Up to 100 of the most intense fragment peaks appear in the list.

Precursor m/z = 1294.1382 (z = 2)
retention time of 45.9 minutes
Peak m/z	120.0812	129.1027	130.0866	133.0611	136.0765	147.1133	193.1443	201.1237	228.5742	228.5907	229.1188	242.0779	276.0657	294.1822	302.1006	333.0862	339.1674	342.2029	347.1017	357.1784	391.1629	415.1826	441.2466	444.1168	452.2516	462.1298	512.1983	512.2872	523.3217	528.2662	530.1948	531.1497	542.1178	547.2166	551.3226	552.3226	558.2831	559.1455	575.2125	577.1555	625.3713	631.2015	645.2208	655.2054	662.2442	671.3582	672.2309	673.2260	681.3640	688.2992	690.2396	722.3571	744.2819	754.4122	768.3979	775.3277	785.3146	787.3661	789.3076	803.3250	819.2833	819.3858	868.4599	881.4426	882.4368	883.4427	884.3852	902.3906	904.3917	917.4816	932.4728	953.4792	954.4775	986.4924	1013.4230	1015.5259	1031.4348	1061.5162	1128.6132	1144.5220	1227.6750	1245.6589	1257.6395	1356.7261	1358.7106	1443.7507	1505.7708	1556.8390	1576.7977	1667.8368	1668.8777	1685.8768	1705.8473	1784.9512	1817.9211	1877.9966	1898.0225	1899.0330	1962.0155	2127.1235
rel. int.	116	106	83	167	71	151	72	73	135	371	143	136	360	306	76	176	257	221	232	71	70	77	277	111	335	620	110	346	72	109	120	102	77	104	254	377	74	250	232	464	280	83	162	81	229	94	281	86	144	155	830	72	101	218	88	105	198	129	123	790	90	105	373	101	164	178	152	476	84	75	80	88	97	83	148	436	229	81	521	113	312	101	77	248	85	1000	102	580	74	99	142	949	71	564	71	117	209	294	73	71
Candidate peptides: {"DC[Carbamidomethyl]GEDLLVEISEVLFNELAFFK": "99%"}
Molecular formula: C118H179N25O38S
Calculated monoisotopic mass: 2586.2564 Da
Error: +2.1 ppm
Intensity explained: 68%
Protein: Pericentriolar material 1 protein (PCM1, Q15154)
Peak assignments:
1443.7507	y12+
1685.8768	y14+
690.2396	b6+
803.3250	b7+
462.1298	b4+
1556.8390	y13+
1784.9512	y15+
1128.6132	y9+
902.3906	b8+
577.1555	b5+
1015.5259	y8+
868.4599	y7+
276.0657	b2+
512.2872	y4+
1227.6750	y10+
294.1822	y2+
1899.0330	y16+ iso1
672.2309	b6-H2O+
625.3713	y5+
441.2466	y3+
339.1674	internal NEL-H2O
559.1455	b5-H2O+
1356.7261	y11+
347.1017	internal C[Carbamidomethyl]GE
1031.4348	b9+
662.2442	a6+
342.2029	internal DLL
754.4122	y6+
1898.0225	y16+
785.3146	b7-H2O+
333.0862	b3+
884.3852	b8-H2O+
147.1133	y1+
1013.4230	b9-H2O+
229.1188	internal DL
120.0812	imm F
1144.5220	b10+
444.1168	b4-H2O+
129.1027	y1-H2O+
775.3277	a7+
130.0866	y1-NH3+
415.1826	internal GEDL
302.1006	internal GED
201.1237	internal IS
357.1784	internal NEL
391.1629	internal FNE

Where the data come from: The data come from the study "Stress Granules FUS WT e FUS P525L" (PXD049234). The material is from Homo sapiens. Enzyme: trypsin. MS/MS on Orbitrap Exploris 480, fragmentation by HCD.